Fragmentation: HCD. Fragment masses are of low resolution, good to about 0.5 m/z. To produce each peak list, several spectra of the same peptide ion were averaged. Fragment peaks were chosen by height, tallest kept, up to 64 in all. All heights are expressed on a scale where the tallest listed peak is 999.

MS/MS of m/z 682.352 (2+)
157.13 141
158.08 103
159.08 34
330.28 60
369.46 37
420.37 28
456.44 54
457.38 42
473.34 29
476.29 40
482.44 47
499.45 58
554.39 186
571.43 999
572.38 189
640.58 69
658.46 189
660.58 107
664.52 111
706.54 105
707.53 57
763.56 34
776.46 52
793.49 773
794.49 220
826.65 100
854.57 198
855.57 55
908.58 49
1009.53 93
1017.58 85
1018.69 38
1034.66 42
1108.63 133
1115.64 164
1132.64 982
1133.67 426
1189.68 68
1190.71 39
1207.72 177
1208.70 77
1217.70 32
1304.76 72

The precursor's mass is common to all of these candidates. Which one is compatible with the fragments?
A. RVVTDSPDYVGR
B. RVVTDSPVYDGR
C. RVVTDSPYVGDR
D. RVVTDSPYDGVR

Answer: B (RVVTDSPVYDGR). Compare the matched b and y ions: 12 for A, 14 for B, 12 for C and 11 for D.

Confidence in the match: 0.99
Peak identities: 157.13 (y(1)-H2O), 330.28 (y(3)-NH3), 456.44 (b(4)), 554.39 (b(5)-NH3), 571.43 (b(5)), 572.38 (b(5)+i), 640.58 (b(6)-H2O), 658.46 (b(6)), 706.54 (y(6)), 707.53 (y(6)+i), 776.46 (y(7)-NH3), 793.49 (y(7)), 794.49 (y(7)+i), 826.65 (a(8)), 854.57 (b(8)), 855.57 (b(8)+i), 908.58 (y(8)), 1009.53 (y(9)), 1017.58 (b(9)), 1018.69 (b(9)+i), 1108.63 (y(10)), 1115.64 (b(10)-NH3), 1132.64 (b(10)), 1133.67 (b(10)+i), 1207.72 (y(11)), 1208.70 (y(11)+i)